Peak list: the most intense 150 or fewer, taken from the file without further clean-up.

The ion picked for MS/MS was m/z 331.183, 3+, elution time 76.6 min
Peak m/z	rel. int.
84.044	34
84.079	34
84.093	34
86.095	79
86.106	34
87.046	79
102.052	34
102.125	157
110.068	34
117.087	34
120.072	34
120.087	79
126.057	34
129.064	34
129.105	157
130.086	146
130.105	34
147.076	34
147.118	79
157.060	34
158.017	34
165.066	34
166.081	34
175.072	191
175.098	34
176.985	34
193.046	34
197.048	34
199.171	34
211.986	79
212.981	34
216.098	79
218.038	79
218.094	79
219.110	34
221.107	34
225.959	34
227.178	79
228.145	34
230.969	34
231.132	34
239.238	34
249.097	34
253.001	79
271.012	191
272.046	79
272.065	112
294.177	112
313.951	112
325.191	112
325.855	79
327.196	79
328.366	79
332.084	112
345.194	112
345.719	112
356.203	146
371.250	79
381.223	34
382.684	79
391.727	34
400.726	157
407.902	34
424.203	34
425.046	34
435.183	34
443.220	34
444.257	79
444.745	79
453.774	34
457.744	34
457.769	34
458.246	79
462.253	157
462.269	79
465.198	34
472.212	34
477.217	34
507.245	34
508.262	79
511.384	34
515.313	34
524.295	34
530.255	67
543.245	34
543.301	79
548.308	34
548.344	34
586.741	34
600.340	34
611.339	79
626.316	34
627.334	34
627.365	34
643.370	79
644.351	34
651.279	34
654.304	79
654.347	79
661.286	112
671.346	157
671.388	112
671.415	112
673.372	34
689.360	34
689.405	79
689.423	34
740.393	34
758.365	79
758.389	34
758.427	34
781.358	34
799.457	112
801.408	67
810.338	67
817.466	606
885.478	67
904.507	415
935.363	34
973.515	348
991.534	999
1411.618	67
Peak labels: 84.044 immonium Q-NH3, 84.079 immonium K-NH3, 129.105 y1-H2O, 130.086 y1-NH3, 130.105 y1-H2O 13C, 147.076 a2, 147.118 y1, 157.060 b2-H2O, 175.072 b2, 294.177 y2, 325.191 prec-H2O^3, 345.194 y6^2, 356.203 QAR internal, 400.726 y7-NH3^2, 444.257 y8-NH3^2, 462.269 y4, 530.255 b5, 627.334 b6, 689.405 y6, 817.466 y7, 904.507 y8, 991.534 prec
Shortlist:
* SSQARPAFK (99%)
Elemental formula: C43H70N14O13
Calculated mass: 990.5247 Da
Matched intensity: 38%
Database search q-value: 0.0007
Protein: Methionine aminopeptidase (map, A0A7Z6SQU5)
Observed mass: 990.527 Da
Order taken from the database: A4-R5

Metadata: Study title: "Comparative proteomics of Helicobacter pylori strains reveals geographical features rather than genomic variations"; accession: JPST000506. Sample details: organism: Helicobacter pylori. Proteins were subjected to digestion with trypsin.